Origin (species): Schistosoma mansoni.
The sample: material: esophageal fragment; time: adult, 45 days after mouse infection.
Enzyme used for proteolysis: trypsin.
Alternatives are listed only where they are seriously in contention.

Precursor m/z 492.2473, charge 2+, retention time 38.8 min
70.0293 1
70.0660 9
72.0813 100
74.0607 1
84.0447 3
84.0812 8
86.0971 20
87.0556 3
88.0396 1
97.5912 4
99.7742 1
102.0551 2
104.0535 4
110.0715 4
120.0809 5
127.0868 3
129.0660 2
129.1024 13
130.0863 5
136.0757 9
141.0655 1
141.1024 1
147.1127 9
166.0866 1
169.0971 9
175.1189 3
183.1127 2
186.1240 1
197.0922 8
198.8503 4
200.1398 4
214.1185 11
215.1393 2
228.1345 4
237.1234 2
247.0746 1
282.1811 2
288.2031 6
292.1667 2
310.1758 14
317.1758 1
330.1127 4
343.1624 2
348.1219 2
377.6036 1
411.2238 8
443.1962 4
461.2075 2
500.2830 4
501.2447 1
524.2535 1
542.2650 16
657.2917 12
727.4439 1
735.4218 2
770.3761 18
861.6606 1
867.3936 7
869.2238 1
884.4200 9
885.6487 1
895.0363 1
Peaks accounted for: 72.0813 = imm V | 74.0607 = imm T | 84.0812 = imm K-NH3 | 86.0971 = imm L/I | 87.0556 = imm N | 88.0396 = imm D | 104.0535 = imm M | 129.1024 = y1-H2O | 130.0863 = y1-NH3 | 136.0757 = imm Y | 147.1127 = y1 | 186.1240 = a2 | 197.0922 = b2-NH3 | 200.1398 = NL-CO internal | 214.1185 = b2 | 228.1345 = NL internal | 247.0746 = DM internal | 292.1667 = y2-H2O | 310.1758 = y2 | 330.1127 = DMT-H2O internal | 343.1624 = NLD internal | 348.1219 = DMT internal | 411.2238 = y3 | 461.2075 = LDMT internal | 524.2535 = y4-H2O | 542.2650 = y4 | 657.2917 = y5 | 770.3761 = y6 | 867.3936 = y7-NH3 | 884.4200 = y7
Putative peptide: VNLDMTYK
How sure: secure
Formula: C43H70N10O14S
Theoretical neutral mass: 982.4794 Da
Share of listed intensity explained: 78%
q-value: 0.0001
Protein match: Eukaryotic translation initiation factor 2c,putative (A0A5K4EIZ2)
Protein positions: 312-319
Organism: Schistosoma mansoni
Neutral mass: 982.480 Da